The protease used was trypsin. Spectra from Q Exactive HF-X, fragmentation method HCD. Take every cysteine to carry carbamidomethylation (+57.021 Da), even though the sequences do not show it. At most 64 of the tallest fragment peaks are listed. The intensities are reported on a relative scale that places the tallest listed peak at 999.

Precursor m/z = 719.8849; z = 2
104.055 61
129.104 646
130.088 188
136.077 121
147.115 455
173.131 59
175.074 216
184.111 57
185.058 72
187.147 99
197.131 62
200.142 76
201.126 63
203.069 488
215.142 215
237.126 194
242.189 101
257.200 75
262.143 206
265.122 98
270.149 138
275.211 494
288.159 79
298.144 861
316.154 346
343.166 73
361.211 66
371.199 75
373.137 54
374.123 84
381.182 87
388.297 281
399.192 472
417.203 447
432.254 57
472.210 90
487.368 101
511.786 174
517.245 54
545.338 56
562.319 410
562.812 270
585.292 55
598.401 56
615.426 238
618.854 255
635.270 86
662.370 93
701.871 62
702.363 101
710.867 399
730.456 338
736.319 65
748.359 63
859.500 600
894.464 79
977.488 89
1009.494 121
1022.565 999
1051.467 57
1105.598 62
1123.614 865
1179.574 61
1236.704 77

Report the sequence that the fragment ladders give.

Converting the precursor at m/z 719.8849 (2+) to neutral mass gives 1437.755 Da.

Take water plus a proton (19.018) as the start and read the y series from the C-terminus:
y1 147.115: +128.097 = K
y2 275.211: +128.096 = K
y3 388.297: +113.086 = L/I
y4 487.368: +99.071 = V
y5 615.426: +128.058 = Q
y6 730.456: +115.030 = D
y7 859.500: +129.044 = E
y8 1022.565: +163.065 = Y
y9 1123.614: +101.049 = T
y10 1236.704: +113.090 = L/I
Difference between MH+ and the last y ion: 202.06 = a gap that may be A + M, or D + S (this step gives no order)

b ladder, read from the N-terminal end, beginning with a proton (1.007):
b2 203.069: +202.062 = a gap that may be A + M, or D + S (this step gives no order)
b3 316.154: +113.085 = L/I
b4 417.203: +101.049 = T
b 1051.467: +634.264 = residues left unassigned
From the final b ion to the whole peptide (MH+ minus water): 369.28 = residues left unassigned

Reading, N- to C-terminus: <gap 202.062>LTYEDQVLKK (unresolved stretches are given as masses). Read L as L or I.

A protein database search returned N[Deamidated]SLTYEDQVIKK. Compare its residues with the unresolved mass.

202.062 = N[Deamidated]S (calculated 202.059)
Calculated mass 1437.735 Da; observed 1437.755 Da.

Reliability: very strong
Labelled peaks:
* 147.12 = y1
* 275.21 = y2
* 388.30 = y3
* 487.37 = y4
* 615.43 = y5
* 730.46 = y6
* 859.50 = y7
* 1022.57 = y8
* 511.79 = y8++
* 1123.61 = y9
* 1236.70 = y10
* 618.85 = y10++
* 662.37 = y11++
* 203.07 = b2
* 316.15 = b3
* 417.20 = b4
* 1051.47 = b9
* 129.10 = y1-H2O
* 130.09 = y1-NH3
* 257.20 = y2-H2O
* 598.40 = y5-NH3
* 1105.60 = y9-H2O
* 185.06 = b2-H2O
* 298.14 = b3-H2O
* 399.19 = b4-H2O
* 175.07 = a2
* 288.16 = a3
* 173.13 = internal SL-CO
* 187.15 = internal LT-CO
* 197.13 = internal LT-H2O
* 201.13 = internal SL
* 215.14 = internal LT
* 237.13 = internal TY-CO
* 242.19 = internal IK
* 265.12 = internal TY
* 343.17 = internal DQV
* 472.21 = internal EDQV
* 136.08 = Y immonium